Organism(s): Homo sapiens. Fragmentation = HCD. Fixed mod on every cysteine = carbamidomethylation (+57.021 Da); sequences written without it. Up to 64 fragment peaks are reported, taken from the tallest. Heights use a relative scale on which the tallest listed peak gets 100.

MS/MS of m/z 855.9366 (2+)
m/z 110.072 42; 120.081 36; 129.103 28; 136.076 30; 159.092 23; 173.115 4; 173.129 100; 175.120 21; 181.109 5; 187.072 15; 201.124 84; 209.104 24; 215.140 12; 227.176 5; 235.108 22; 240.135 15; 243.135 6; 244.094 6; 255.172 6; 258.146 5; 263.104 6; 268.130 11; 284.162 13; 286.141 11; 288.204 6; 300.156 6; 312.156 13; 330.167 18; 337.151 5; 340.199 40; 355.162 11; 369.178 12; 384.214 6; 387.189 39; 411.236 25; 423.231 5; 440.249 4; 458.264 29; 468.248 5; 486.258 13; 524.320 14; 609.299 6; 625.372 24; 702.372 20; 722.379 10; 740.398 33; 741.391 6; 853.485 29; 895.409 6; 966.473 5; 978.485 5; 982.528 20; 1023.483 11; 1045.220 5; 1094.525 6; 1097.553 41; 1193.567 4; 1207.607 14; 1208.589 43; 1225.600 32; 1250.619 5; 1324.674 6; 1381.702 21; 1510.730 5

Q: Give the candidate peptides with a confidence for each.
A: SLEGVQDELDTLAHAL
Confidence: 99%

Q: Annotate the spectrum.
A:
immonium H 110.072
a2 173.129
int(AH-28) 181.109
int(EG) 187.072
b2 201.124
int(AH) 209.104
int(TL) 215.140
int(LE) 243.135
int(QD) 244.094
int(EGV-18) 268.130
int(EGV) 286.141
int(LEG) 300.156
b3-18 312.156
b3 330.167
y3 340.199
b4-18 369.178
b4 387.189
y4 411.236
a5 458.264
b5-18 468.248
b5 486.258
y5 524.320
y6 625.372
y7-18 722.379
y7 740.398
y8 853.485
y9 982.528
y10 1097.553
y11-18 1207.607
y11-17 1208.589
y11 1225.600
y12 1324.674
y13 1381.702
y14 1510.730

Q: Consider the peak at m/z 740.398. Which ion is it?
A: m/z: 740.398 | Ion: y7 | Description: the last 7 residues (DTLAHAL), charge 1+

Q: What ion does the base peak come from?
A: The signal at m/z 173.129 is annotated a2: the first 2 residues (SL), charge 1+, minus CO.